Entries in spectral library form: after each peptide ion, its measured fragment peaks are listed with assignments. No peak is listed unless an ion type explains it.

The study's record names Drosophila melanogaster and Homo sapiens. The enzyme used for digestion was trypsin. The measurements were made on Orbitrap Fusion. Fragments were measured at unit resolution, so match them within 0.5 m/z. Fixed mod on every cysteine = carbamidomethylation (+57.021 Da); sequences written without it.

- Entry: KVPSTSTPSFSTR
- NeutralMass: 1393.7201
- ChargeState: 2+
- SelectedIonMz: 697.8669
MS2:
157.08, 77 y1-H2O; 175.10, 120 y1;
228.15, 132 b2; 442.14, 86 y8 2+;
575.27, 111 y11-H2O 2+; 584.34, 999 y11 2+;
633.86, 169 y12 2+; 688.90, 375 prec-H2O 2+;
694.21, 469 y6; 695.20, 159 y6 13C;
795.30, 141 y7; 882.26, 160 y8;
883.35, 76 y8 13C; 983.33, 224 y9;
984.38, 121 y9 13C; 1070.28, 183 y10;
1071.33, 78 y10 13C; 1167.38, 727 y11;
1168.40, 354 y11 13C
Confidence: near certain

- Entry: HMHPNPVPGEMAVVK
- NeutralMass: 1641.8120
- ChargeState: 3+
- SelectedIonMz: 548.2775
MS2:
129.19, 120 y1-H2O; 147.22, 51 y1;
269.20, 70 b2; 309.16, 999 b5 2+;
357.80, 954 b6 2+; 388.21, 280 b3-H2O;
389.19, 63 b3-H2O 13C; 406.19, 158 b3;
415.56, 227 y8 2+; 617.22, 561 b5;
618.19, 157 b5 13C; 676.29, 45 y6;
733.34, 54 y7; 813.30, 50 b7;
830.32, 918 y8; 831.30, 318 y8 13C
Confidence: near certain

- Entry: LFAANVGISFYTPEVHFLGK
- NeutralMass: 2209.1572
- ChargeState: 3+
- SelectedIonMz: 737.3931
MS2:
120.09, 999 imm. F; 129.06, 299 y1-H2O;
136.05, 708 imm. Y; 147.01, 231 y1;
187.06, 204 y2-NH3; 233.08, 951 a2;
261.08, 576 b2; 317.16, 169 y3;
332.06, 242 b3; 464.11, 264 y4;
500.22, 289 b5-NH3; 601.26, 329 y5;
700.16, 214 y6; 798.04, 153 y14 2+;
926.35, 851 y8; 927.32, 382 y8 13C;
1027.42, 400 y9; 1190.44, 222 y10
Confidence: near certain